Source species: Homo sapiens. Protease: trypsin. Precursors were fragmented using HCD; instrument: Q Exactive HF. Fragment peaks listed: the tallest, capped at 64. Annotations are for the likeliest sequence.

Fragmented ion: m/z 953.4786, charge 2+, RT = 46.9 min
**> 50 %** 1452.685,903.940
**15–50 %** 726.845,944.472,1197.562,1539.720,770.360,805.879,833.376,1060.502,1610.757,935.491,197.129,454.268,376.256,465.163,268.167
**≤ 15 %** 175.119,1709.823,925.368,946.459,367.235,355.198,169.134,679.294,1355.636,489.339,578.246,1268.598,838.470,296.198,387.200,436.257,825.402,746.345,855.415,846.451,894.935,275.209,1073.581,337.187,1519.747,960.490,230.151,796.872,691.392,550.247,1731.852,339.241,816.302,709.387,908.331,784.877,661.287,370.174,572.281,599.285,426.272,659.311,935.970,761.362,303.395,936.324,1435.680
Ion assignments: 175.119 is y1 +R; 387.200 is y3 +PD; 572.281 is y6 +GGA; 659.311 is y7 +S; 746.345 is y8 +S; 833.376 is y9 +S; 946.459 is y10 +I; 1060.502 is y11 +N; 1197.562 is y12 +H; 599.285 is y12++; 1268.598 is y13 +A; 1355.636 is y14 +S; 1452.685 is y15 +P; 726.845 is y15++; 1539.720 is y16 +S; 770.360 is y16++; 1610.757 is y17 +A; 805.879 is y17++; 1709.823 is y18 +V; 855.415 is y18++; 903.940 is y19++ +P; 197.129 is b2 +VP; 296.198 is b3 +V; 367.235 is b4 +A; 454.268 is b5 +S; 709.387 is b8 +PSA; 846.451 is b9 +H; 960.490 is b10 +N; 1073.581 is b11 +I; 1519.747 is b17; 370.174 is y3-NH3; 761.362 is y16-H2O++; 796.872 is y17-H2O++; 894.935 is y19-H2O++; 436.257 is b5-H2O; 169.134 is a2; 339.241 is a4; 426.272 is a5; 944.472 is prec-H2O++; 268.167 is internal PVA; 355.198 is internal PVAS
Candidate peptides:
  VPVASPSAHNISSSGGAPDR | firm
Molecular formula: C79H128N26O29; Theoretical neutral mass: 1904.9341 Da; Precursor error: +4.5 ppm; Bonds covered: 16 of 19; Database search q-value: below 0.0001; Protein's organism: Homo sapiens